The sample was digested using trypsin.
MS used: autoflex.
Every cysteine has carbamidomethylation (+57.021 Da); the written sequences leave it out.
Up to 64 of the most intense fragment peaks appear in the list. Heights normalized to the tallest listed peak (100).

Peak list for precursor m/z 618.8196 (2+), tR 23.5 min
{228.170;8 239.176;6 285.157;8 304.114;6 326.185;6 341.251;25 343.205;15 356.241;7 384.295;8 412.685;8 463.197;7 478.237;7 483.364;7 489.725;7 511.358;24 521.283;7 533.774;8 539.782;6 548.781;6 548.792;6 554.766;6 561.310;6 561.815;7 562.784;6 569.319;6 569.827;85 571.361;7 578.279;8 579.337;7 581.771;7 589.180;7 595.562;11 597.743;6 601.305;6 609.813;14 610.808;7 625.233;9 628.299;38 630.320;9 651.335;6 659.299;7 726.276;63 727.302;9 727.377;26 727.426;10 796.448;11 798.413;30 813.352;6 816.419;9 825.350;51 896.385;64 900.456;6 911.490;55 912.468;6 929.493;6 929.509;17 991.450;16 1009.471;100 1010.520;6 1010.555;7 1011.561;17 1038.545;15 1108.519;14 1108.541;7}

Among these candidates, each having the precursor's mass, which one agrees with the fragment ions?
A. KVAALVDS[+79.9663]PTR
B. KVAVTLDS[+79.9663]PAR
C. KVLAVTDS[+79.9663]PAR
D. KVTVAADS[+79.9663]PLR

Final answer: C, KVLAVTDS[+79.9663]PAR. Matched b and y ion counts: 4 for A, 7 for B, 12 for C and 4 for D.

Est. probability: 99%
Fragment ions: [(228.170, "b2"), (304.114, "y5-H2O(2+)"), (326.185, "y3-NH3"), (341.251, "b3"), (343.205, "y3"), (483.364, "a5"), (511.358, "b5"), (554.766, "y10(2+)"), (569.827, "prec-H3PO4(2+)"), (609.813, "prec-H2O(2+)"), (625.233, "y5"), (628.299, "y6-H3PO4"), (726.276, "y6"), (727.377, "y7-H3PO4"), (727.426, "b7"), (796.448, "b8-H3PO4"), (798.413, "y8-H3PO4"), (825.350, "y7"), (896.385, "y8"), (911.490, "y9-H3PO4"), (991.450, "y9-H2O"), (1009.471, "y9"), (1010.555, "y10-H3PO4"), (1108.541, "y10")]